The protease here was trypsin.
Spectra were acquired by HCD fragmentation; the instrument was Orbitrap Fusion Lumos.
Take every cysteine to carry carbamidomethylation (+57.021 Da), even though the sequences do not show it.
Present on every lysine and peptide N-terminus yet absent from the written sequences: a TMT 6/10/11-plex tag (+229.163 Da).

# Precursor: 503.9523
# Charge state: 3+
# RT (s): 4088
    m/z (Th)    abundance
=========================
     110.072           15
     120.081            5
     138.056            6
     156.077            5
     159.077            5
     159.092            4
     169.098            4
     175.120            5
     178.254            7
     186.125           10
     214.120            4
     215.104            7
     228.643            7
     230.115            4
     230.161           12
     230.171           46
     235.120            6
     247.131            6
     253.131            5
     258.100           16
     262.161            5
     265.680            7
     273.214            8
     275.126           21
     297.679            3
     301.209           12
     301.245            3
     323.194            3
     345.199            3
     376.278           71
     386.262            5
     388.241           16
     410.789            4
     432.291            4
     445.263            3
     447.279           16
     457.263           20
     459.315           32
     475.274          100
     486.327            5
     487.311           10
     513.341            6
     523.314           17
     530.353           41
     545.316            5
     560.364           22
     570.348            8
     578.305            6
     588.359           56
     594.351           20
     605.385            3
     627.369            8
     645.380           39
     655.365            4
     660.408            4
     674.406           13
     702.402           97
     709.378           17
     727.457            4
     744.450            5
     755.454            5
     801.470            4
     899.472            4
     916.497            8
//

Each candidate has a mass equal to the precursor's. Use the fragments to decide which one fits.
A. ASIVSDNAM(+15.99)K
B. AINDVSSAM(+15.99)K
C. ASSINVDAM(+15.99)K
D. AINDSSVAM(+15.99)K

C. Counting the matched b and y ions gives 8 for A, 7 for B, 13 for C and 7 for D.

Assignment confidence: 99%
Annotated peaks: b3 = 475.27; b5 = 702.40; y1 = 376.28; b4 = 588.36; intact tag = 230.17; y3-CH4SO = 530.35; y4-CH4SO = 645.38; y2-CH4SO = 459.32; a4 = 560.36; y3 = 594.35; b3-H2O = 457.26; y2 = 523.31; y4 = 709.38; b2 = 388.24; a3 = 447.28; a5 = 674.41; b1 = 301.21; y2-CH4SO++ = 230.16; int. NV-CO = 186.13; b7 = 916.50; b4-H2O = 570.35; a1 = 273.21; y3-CH4SO++ = 265.68; int. VD = 215.10; y2++ = 262.16; y5-CH4SO = 744.45; b6 = 801.47; int. NV = 214.12; b7-NH3 = 899.47; y3++ = 297.68